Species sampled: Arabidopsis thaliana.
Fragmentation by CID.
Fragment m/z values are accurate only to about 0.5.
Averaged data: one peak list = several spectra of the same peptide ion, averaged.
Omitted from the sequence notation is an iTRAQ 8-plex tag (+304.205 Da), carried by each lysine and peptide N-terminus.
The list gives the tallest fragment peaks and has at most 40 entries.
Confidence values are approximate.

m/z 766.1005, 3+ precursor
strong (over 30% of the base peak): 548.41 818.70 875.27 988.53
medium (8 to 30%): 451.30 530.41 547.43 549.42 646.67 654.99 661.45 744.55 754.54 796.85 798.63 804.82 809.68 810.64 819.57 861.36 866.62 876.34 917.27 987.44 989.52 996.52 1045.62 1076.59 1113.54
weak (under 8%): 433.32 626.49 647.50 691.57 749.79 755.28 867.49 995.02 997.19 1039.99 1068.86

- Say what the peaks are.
  451.30 → y(1)
530.41 → y(2)-18
548.41 → y(2)
549.42 → y(2) 13C
626.49 → y(8)(2+)
654.99 → y(9)(2+)
661.45 → y(3)
749.79 → b(11)(2+)
798.63 → y(4)
809.68 → b(12)-18(2+)
818.70 → b(12)(2+)
875.27 → y(13)(2+) or b(13)(2+)
988.53 → b(6)
989.52 → b(6) 13C
1045.62 → b(7)

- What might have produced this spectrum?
  1) QDVDLLGPNNQHLPK	0.99

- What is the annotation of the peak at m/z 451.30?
  At m/z 451.30: y(1), corresponding to the last residue (K), charge 1+.

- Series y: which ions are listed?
  y1, y2, y3, y4, y8 and y9.